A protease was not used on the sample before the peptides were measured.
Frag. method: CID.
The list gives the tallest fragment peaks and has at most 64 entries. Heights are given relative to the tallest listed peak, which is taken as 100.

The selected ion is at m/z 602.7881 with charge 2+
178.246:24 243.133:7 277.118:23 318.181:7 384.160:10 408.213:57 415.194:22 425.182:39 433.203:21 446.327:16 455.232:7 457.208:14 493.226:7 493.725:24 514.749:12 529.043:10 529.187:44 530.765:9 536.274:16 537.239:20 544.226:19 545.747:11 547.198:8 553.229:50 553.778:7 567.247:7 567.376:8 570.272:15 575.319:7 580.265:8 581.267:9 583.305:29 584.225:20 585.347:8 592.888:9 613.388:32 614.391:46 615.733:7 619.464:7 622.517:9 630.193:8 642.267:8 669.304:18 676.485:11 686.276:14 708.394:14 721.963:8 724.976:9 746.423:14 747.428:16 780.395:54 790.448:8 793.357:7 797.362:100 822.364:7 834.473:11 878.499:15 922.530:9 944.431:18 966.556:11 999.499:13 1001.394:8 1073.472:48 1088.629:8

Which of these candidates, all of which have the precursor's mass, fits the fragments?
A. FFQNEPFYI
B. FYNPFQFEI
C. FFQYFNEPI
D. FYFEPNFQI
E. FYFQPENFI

B. Match counts for b and y ions: 2 for A, 8 for B, 1 for C, 1 for D and 1 for E.

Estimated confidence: very high, 99%
Ion assignments: y2-H2O+ 243.133, y3+ 408.213, b3+ 425.182, y4+ 536.274, b5+ 669.304, y6+ 780.395, b6+ 797.362, b7+ 944.431, b8+ 1073.472